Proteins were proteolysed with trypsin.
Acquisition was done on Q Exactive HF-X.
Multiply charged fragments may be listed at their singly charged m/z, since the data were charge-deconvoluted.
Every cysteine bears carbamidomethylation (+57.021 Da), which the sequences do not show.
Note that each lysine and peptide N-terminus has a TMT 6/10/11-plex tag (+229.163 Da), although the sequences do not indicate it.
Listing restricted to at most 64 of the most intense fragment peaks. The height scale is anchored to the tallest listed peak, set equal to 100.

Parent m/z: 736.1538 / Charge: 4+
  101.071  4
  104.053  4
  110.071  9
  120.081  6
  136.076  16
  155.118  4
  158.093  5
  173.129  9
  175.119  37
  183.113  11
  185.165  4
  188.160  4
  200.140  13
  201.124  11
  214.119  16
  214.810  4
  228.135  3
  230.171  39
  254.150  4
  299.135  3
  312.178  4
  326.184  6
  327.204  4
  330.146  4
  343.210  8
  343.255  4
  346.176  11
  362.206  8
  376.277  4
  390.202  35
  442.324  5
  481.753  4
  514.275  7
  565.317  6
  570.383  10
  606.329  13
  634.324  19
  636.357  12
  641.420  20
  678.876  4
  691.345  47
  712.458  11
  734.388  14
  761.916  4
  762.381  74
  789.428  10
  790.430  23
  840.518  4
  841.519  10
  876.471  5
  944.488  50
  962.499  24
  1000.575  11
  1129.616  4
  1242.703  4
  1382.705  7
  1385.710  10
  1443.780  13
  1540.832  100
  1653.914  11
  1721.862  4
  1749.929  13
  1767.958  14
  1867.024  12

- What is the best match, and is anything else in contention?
  CPFGALSIVNLPSNLEKETTHR
Probability: 99%
Competing matches: none in contention

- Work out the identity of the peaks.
  175.12 (y1) | 312.18 (y2) | 514.28 (y4) | 1000.58 (y6) | 1129.62 (y7) | 565.32 (y7(2+)) | 1242.70 (y8) | 678.88 (y9(2+)) | 1443.78 (y10) | 1540.83 (y11) | 1653.91 (y12) | 1767.96 (y13) | 1867.02 (y14) | 390.20 (b1) | 634.32 (b3) | 691.35 (b4) | 762.38 (b5) | 962.50 (b7) | 158.09 (y1-17) | 761.92 (y11-18(2+)) | 944.49 (b7-18) | 362.21 (a1) | 606.33 (a3) | 734.39 (a5) | 173.13 (int(LS-28)) | 183.11 (int(LS-18)) | 200.14 (int(NL-28)) | 201.12 (int(LS)) | 214.12 (int(VN)) | 228.14 (int(NL)) | 299.14 (int(PSN)) | 327.20 (int(IVN)) | 110.07 (immonium H) | 120.08 (immonium F) | 230.17 (cleaved tag)